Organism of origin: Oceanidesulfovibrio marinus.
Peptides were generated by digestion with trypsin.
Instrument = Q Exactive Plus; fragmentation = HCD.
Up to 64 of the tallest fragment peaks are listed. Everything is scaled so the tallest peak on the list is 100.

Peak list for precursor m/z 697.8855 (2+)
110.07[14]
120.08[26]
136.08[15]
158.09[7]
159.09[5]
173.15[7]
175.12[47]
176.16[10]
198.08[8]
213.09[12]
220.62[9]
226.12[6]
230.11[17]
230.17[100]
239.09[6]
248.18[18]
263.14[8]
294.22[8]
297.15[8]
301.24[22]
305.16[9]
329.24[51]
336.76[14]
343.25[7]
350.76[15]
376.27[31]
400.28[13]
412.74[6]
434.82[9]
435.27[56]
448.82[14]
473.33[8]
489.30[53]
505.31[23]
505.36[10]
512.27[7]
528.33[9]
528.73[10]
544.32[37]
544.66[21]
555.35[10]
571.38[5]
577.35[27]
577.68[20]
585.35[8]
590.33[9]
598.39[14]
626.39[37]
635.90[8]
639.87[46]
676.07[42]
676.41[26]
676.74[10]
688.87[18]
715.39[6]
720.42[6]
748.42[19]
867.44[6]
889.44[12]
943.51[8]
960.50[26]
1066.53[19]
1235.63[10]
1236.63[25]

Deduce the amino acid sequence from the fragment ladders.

From precursor m/z 697.8855 and charge 2+, the neutral mass comes to 1393.756 Da.

Start at 19.018 (water plus a proton) and follow the y series from the C-terminus:
y1 175.12: +156.10 = R
y3 435.27: +260.15 = a mass that would fit F + L/I
y ion 867.44: +432.17 = an unresolved gap
y ion 1066.53: +199.09 = a mass that would fit A + Q
Last y -> MH+ (whole peptide): 328.23 = V with the terminal +229.16

b ladder as read from the N-terminus, with a proton (1.007) as the base:
b1 329.24: +328.23 = V with the terminal +229.16
b2 400.28: +71.04 = A
b3 528.33: +128.05 = Q
b4 585.35: +57.02 = G
b5 748.42: +163.07 = Y
b7 960.50: +212.08 = a mass that would fit D + P
Difference between MH+ less water and the last b ion: 416.25 = an unresolved gap

Reading, N- to C-terminus: [TMT6plex]-VAQGY[212.08 Da][260.15 Da]R (unresolved stretches are given as masses).

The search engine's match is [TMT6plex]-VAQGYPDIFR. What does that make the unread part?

212.08: PD, 212.080 by calculation
260.15: IF, 260.152 by calculation
The whole peptide comes to 1393.756 Da, against 1393.756 measured.

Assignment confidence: 0.99
Peak assignments: 120.08 (imm. F); 136.08 (imm. Y); 158.09 (y1-NH3); 175.12 (y1); 230.17 (cleaved tag); 301.24 (a1); 305.16 (y2-NH3); 329.24 (b1); 400.28 (b2); 435.27 (y3); 528.33 (b3); 585.35 (b4); 720.42 (a5); 748.42 (b5); 867.44 (y7); 960.50 (b7); 1066.53 (y9)